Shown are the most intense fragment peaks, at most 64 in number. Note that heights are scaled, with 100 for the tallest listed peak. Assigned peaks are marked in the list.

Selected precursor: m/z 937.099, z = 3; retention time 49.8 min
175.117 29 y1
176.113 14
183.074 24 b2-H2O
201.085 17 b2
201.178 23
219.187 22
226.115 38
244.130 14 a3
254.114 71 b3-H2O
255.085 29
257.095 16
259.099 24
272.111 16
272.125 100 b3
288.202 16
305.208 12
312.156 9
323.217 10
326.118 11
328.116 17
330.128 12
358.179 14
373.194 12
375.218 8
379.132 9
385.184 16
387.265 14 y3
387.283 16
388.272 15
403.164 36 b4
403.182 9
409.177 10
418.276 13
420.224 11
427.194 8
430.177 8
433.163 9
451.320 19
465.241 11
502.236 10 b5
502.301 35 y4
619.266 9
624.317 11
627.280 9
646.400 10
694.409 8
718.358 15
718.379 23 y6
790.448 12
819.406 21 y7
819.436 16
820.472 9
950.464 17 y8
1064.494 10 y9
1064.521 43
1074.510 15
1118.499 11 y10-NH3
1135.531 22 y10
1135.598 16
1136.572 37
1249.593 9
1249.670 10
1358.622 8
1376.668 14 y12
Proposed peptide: [+42.0106]-ASAMVEDTNLEDDQLANMTTDDIVR (prob. 99%)
Formula: C113H185N31O48S2
Theoretical neutral mass: 2808.2430 Da
Residues the ladder does not order: A1-S2, E6-D13, Q14-L15, T20-D21, I23-V24

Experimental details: The analysed material came from Arachis hypogaea. enzyme=trypsin. What were the spectra measured on? TripleTOF 5600.